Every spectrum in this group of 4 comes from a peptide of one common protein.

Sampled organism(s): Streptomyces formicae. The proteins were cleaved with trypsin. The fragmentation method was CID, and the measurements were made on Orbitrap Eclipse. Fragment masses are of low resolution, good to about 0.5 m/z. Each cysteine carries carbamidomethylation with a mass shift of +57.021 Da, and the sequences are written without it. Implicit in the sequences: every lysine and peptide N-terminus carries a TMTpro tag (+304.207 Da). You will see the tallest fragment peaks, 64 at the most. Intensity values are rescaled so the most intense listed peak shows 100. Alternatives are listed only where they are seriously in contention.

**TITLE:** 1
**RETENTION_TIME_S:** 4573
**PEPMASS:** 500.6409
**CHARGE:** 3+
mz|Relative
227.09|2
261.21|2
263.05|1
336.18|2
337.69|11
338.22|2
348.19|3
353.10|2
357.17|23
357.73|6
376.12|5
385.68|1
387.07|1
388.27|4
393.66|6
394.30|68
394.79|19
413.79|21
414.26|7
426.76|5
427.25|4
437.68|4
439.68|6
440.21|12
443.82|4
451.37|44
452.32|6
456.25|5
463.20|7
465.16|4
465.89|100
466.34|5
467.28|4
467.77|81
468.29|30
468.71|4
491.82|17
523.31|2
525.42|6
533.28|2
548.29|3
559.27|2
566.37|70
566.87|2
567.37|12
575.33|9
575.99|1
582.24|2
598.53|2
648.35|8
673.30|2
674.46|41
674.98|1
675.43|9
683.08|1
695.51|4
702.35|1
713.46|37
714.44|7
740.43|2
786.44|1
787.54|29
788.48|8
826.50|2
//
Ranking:
1. NGVVLFDK 99%
Ion assignments: 451.37 is y1+; 566.37 is y2+; 713.46 is y3+; 357.17 is y3++; 826.50 is y4+; 413.79 is y4++; 575.33 is b3+; 674.46 is b4+; 337.69 is b4++; 787.54 is b5+; 394.30 is b5++; 467.77 is b6++; 525.42 is b7++; 695.51 is y3-H2O+; 452.32 is y1+ M+1; 714.44 is y3+ M+1; 788.48 is b5+ M+1

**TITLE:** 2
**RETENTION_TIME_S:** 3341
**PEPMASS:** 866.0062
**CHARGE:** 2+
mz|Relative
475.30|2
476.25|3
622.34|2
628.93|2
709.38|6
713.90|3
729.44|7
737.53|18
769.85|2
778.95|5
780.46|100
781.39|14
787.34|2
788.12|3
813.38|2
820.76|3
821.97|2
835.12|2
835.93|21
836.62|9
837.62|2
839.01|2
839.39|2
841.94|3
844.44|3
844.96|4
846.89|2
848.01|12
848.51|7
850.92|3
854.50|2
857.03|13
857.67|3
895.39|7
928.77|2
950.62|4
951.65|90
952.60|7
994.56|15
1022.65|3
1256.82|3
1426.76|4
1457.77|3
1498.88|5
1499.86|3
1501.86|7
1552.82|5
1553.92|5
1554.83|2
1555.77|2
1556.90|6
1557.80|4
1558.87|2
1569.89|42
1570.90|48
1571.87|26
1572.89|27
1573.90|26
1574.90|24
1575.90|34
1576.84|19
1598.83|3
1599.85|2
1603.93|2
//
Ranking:
1. KVDASFGGSVR 99%
Ion assignments: 475.30 is y5+; 622.34 is y6+; 709.38 is y7+; 780.46 is y8+; 895.39 is y9+; 994.56 is y10+; 737.53 is b1+; 836.62 is b2+; 951.65 is b3+; 1022.65 is b4+; 1256.82 is b6+; 1457.77 is b9+; 1556.90 is b10+; 857.03 is precursor-H2O++; 781.39 is y8+ M+1; 837.62 is b2+ M+1; 952.60 is b3+ M+1; 1557.80 is b10+ M+1

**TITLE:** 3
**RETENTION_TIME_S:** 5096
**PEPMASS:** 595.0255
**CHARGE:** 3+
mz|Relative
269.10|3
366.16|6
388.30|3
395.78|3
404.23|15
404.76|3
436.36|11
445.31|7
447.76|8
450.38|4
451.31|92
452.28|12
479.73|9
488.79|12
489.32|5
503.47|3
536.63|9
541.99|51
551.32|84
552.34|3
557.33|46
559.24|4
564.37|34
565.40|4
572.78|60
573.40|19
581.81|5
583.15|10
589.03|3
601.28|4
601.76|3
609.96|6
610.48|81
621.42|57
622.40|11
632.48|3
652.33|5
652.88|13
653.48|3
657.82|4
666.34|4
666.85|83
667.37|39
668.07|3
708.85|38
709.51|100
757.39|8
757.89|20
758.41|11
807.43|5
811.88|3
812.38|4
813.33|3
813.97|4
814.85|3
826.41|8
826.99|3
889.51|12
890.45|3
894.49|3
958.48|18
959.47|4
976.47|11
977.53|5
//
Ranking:
1. VVEGSLSWGLK 99%
Ion assignments: 451.31 is y1+; 564.37 is y2+; 621.42 is y3+; 807.43 is y4+; 894.49 is y5+; 447.76 is y5++; 404.23 is b1+; 503.47 is b2+; 889.51 is b6+; 445.31 is b6++; 976.47 is b7+; 488.79 is b7++; 581.81 is b8++; 610.48 is b9++; 666.85 is b10++; 758.41 is b5-H2O+; 436.36 is b6-H2O++; 958.48 is b7-H2O+; 479.73 is b7-H2O++; 572.78 is b8-H2O++; 452.28 is y1+ M+1; 565.40 is y2+ M+1; 622.40 is y3+ M+1; 890.45 is b6+ M+1; 959.47 is b7-H2O+ M+1; 977.53 is b7+ M+1

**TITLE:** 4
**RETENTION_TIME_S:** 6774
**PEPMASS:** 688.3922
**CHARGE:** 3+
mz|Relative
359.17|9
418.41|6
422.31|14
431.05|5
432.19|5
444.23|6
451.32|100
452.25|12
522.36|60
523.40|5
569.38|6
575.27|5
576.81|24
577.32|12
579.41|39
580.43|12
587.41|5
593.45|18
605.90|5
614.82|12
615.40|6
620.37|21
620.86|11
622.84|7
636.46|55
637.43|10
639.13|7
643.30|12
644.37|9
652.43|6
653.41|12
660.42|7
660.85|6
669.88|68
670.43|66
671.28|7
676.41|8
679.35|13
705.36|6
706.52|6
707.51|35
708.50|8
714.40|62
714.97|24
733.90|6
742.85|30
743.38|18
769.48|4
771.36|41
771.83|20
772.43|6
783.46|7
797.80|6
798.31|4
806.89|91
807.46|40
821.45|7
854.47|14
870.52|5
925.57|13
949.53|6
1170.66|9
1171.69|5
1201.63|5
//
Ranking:
1. TYISTGGSVSVAGGAK 99%
Ion assignments: 451.32 is y1+; 522.36 is y2+; 579.41 is y3+; 636.46 is y4+; 707.51 is y5+; 569.38 is b2+; 769.48 is b4+; 870.52 is b5+; 1170.66 is b9+; 679.35 is b11++; 714.40 is b12++; 742.85 is b13++; 771.36 is b14++; 806.89 is b15++; 576.81 is b9-H2O++; 620.37 is b10-H2O++; 669.88 is b11-H2O++; 733.90 is b13-H2O++; 452.25 is y1+ M+1; 523.40 is y2+ M+1; 580.43 is y3+ M+1; 637.43 is y4+ M+1; 708.50 is y5+ M+1; 1171.69 is b9+ M+1

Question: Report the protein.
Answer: Htaa domain-containing protein (KY5_2268c, A0A291Q6Z4).

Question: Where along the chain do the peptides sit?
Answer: VVEGSLSWGLK (265-275), TYISTGGSVSVAGGAK (280-295), KVDASFGGSVR (316-326), NGVVLFDK (382-389).

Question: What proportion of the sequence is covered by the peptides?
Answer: 46 of its 508 residues (9%).